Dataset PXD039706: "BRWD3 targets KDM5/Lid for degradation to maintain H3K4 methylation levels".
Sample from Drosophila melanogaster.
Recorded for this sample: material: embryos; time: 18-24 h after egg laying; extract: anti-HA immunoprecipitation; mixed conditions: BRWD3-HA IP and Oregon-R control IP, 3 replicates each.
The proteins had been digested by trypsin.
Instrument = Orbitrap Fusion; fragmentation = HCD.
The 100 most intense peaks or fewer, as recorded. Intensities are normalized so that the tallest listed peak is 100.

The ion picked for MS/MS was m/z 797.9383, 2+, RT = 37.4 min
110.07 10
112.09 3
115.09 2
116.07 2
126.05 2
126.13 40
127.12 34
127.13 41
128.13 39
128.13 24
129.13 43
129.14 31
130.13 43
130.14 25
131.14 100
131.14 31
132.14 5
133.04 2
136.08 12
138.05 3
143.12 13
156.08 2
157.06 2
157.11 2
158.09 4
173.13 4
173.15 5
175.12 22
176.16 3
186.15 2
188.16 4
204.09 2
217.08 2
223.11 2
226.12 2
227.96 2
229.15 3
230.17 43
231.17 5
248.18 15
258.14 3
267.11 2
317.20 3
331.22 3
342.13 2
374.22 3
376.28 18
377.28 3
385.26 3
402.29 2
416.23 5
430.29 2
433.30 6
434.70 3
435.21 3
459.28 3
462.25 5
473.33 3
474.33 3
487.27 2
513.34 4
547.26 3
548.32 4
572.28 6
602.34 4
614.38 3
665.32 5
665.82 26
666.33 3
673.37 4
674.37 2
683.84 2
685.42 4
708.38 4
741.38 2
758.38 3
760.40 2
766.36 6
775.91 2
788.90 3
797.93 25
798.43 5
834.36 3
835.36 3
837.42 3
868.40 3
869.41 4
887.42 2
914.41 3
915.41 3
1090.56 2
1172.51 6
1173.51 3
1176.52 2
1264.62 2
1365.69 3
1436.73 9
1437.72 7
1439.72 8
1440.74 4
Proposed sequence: [TMT6plex]-GSVEASTTQEK[TMT6plex]
ID confidence: 0.90
Other contenders: none
Mods: a TMT 6/10/11-plex tag on the N-terminus and a TMT 6/10/11-plex tag on K11
Elemental formula: C61[13C]8H117N15[15N]2O25
Calculated monoisotopic mass: 1593.8616 Da
Matched intensity: 60%
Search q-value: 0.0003
Taxon: Drosophila melanogaster
Precursor neutral mass: 1593.862 Da
Fragment annotation: 376.28 [y(1)] | 374.22 [b(2)] | 602.34 [b(4)] | 673.37 [b(5)] | 760.40 [b(6)] | 1090.56 [b(9)] | 230.17 [tag ion] | 126.13 [tag reporter] | 127.12 [tag reporter] | 127.13 [tag reporter] | 128.13 [tag reporter] | 128.13 [tag reporter] | 129.13 [tag reporter] | 129.14 [tag reporter] | 130.13 [tag reporter] | 130.14 [tag reporter] | 131.14 [tag reporter] | 131.14 [tag reporter] | 132.14 [tag reporter iso1] | 231.17 [tag ion iso1] | 377.28 [y(1) iso1] | 674.37 [b(5) iso1]